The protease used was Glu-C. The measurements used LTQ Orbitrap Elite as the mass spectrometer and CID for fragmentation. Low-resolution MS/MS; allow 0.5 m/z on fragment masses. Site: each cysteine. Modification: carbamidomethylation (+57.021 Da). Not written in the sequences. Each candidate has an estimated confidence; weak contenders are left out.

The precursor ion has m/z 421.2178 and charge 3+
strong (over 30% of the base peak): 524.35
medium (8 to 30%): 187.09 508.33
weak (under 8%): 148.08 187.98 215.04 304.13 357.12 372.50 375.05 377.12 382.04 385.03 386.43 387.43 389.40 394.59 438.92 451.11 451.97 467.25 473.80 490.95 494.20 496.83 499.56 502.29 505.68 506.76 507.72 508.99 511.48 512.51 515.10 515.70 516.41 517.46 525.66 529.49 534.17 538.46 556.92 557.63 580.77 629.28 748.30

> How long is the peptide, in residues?
It has 11 residues.

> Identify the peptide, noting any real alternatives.
TLNGKTLDDRE
ID confidence: 0.99

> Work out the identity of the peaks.
y9²⁺	524.35
a2	187.09
y8²⁺	467.25
b2	215.04
y10²⁺	580.77
y5-H2O	629.28
y4	534.17

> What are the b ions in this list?
b2.

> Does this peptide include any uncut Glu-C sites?
No, none.

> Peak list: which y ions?
y4, y8, y9 and y10.

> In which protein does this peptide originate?
Single-stranded TG1-3 DNA-binding protein (tcg1, Q9HEQ9), residues 109 to 119.